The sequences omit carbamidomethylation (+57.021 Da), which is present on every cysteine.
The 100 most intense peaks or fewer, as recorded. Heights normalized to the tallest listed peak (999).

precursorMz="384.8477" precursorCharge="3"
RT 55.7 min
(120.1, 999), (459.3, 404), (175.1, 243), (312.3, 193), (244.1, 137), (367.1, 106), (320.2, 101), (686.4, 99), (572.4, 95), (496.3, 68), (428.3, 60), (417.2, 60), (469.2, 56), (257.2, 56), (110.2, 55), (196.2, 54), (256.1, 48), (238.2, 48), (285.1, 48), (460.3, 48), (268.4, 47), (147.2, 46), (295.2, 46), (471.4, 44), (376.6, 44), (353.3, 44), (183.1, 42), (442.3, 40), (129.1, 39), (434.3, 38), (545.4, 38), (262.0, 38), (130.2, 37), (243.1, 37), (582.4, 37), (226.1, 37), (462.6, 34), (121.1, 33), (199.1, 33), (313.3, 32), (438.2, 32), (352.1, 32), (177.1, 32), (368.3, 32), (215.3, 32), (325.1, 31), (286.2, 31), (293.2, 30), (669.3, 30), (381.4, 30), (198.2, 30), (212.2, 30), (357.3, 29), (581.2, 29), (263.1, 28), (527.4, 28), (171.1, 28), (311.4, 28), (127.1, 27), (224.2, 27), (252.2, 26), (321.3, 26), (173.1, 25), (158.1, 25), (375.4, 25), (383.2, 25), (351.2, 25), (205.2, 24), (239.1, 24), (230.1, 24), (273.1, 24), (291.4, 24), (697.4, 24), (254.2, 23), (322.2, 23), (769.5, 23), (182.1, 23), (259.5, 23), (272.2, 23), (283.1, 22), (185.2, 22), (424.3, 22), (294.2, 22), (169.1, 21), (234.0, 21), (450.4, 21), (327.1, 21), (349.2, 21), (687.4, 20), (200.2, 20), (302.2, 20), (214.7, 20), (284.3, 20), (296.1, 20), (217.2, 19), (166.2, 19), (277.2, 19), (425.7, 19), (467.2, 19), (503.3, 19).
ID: FGDM[Oxidation]NIFHR (firm)
Formula: C51H73N15O14S
Theoretical neutral mass: 1151.5182 Da
Observed mass: 1151.521 Da
Order not fixed by the main ion series: F1-G2
Assignments: 175.1 -> y1, 312.3 -> y2, 459.3 -> y3, 572.4 -> y4, 686.4 -> y5, 205.2 -> b2, 320.2 -> b3, 467.2 -> b4, 581.2 -> b5, 177.1 -> a2, 110.2 -> imm H, 120.1 -> imm F, 460.3 -> y3 isotope, 687.4 -> y5 isotope

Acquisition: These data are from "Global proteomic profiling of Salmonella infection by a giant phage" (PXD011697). Origin (species): Salmonella phage SPN3US. Sample details: material: cells; medium: M9CA medium with glucose. The proteins were cleaved with trypsin. Instrument | Orbitrap Fusion Lumos. Low-resolution MS/MS; allow 0.5 m/z on fragment masses.